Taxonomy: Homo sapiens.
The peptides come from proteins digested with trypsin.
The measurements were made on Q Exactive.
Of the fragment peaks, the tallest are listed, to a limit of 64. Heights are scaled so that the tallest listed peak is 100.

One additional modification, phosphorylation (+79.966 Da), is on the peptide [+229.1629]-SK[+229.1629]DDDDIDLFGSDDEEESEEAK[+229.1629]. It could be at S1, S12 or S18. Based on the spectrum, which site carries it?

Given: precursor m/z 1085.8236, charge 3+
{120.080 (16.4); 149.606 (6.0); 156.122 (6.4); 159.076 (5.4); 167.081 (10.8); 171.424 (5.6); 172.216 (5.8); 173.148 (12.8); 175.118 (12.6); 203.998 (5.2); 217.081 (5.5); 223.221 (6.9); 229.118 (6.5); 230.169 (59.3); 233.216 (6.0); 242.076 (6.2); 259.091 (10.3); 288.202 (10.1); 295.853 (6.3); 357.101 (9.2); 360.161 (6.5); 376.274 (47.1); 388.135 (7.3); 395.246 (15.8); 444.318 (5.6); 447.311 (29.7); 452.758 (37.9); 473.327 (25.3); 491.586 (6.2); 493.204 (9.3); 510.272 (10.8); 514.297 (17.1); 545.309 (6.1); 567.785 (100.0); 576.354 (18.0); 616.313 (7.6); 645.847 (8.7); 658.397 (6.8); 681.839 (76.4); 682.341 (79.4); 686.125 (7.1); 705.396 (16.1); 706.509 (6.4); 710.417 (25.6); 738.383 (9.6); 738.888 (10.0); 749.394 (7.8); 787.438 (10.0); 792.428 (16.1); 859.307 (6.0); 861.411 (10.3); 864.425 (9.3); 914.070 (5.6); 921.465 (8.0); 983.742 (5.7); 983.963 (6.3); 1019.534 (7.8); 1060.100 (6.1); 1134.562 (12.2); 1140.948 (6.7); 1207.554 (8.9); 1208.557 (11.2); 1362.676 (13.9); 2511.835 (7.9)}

The peptide is [+229.1629]-SK[+229.1629]DDDDIDLFGS[+79.9663]DDEEESEEAK[+229.1629]; the site is S12. When tested against y5 at 792.428 and y6 at 921.465, the placement at S12 holds and the placement at S18 does not. The evidence from b4(2+) at 452.758, b6(2+) at 567.785 and b8(2+) at 681.839 fits S12 and not S1.

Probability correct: 99%
Identified fragments:
- 567.785: b6(2+)
- 682.341: b8(2+) 13C
- 681.839: b8(2+)
- 230.169: cleaved tag
- 376.274: y1
- 452.758: b4(2+)
- 447.311: y2
- 576.354: y3
- 120.080: F immonium
- 705.396: y4
- 792.428: y5
- 395.246: b3(2+)
- 1362.676: b8
- 1134.562: b6
- 510.272: b5(2+)
- 259.091: int. EE
- 738.888: b9(2+) 13C
- 738.383: b9(2+)
- 921.465: y6
- 1019.534: b5
- 388.135: int. EEE
- 229.118: int. DI
- 217.081: int. ES